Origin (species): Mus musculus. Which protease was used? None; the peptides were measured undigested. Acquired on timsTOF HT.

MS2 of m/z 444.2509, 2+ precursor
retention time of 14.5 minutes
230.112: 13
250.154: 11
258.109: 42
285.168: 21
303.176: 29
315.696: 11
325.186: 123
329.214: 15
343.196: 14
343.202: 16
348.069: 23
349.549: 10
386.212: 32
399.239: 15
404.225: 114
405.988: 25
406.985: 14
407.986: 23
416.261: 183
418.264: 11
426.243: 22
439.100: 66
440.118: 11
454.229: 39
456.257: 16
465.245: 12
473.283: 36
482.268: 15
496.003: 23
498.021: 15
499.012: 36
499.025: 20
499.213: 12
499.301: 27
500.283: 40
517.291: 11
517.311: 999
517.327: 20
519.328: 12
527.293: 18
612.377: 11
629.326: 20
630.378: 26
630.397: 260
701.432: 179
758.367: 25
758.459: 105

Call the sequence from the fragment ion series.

Charge 2+ and m/z 444.2509 put the neutral mass of the precursor at 886.487 Da.

Start at 19.018 (water plus a proton) and follow the y series from the C-terminus:
y? 416.261: +397.243 = a stretch of undetermined residues
y? 517.311: +101.050 = T
y? 630.397: +113.086 = L/I
y? 701.432: +71.035 = A
y? 758.459: +57.027 = G
Gap from the last y ion to MH+: 129.04 = E

The steps fix EGALT[397.243], where a mass stands for residues that they leave open. I and L are not distinguished.

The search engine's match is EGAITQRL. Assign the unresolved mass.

QRL weighs 397.244, for the gap of 397.243.
The whole peptide comes to 886.487 Da, against 886.487 measured.

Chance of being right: 0.99
Annotation: 517.31: y(4) | 630.40: y(5) | 416.26: y(3) | 701.43: y(6) | 325.19: internal-ITQ-H2O | 758.46: y(7) | 258.11: b(3) | 500.28: y(4)-NH3 | 454.23: b(5)-H2O | 386.21: internal-TQR | 499.30: y(4)-H2O | 285.17: internal-QR | 399.24: y(3)-NH3 | 343.20: internal-ITQ | 230.11: a(3) | 250.15: y(4)-H2O^2 | 612.38: y(5)-H2O | 315.70: y(5)^2